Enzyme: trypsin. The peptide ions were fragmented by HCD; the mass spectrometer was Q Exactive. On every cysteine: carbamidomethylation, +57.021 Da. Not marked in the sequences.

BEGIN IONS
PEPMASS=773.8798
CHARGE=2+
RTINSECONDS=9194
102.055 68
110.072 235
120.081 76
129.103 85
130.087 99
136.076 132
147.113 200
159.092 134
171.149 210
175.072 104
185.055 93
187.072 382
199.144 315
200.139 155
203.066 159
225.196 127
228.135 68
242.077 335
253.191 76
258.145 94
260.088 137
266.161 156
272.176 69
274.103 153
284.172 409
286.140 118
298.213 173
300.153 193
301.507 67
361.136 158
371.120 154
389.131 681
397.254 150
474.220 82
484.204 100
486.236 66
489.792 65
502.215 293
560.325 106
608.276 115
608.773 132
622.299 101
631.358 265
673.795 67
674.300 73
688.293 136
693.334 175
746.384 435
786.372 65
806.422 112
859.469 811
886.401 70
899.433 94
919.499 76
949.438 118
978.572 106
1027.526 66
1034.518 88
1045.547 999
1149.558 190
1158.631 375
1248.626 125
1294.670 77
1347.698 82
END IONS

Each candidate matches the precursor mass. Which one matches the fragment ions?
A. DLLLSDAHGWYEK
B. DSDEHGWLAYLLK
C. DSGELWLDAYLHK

Candidate C: DSGELWLDAYLHK. Number of matched b and y ions: 1 for A, 2 for B and 14 for C.

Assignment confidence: almost certain
Explained peaks:
mz,ion
1045.547,y8
859.469,y7
389.131,b4
746.384,y6
284.172,y2
187.072,GE internal
1158.631,y9
242.077,b3-H2O
502.215,b5
631.358,y5
110.072,H immonium
147.113,y1
300.153,GEL internal
203.066,b2
361.136,a4
266.161,y2-H2O
371.120,b4-H2O
274.103,SGE internal
397.254,y3
260.088,b3
688.293,b6
159.092,W immonium
136.076,Y immonium
560.325,y4
175.072,a2
484.204,b5-H2O
130.087,y1-NH3
185.055,b2-H2O
129.103,y1-H2O
474.220,a5
102.055,E immonium
486.236,GELW internal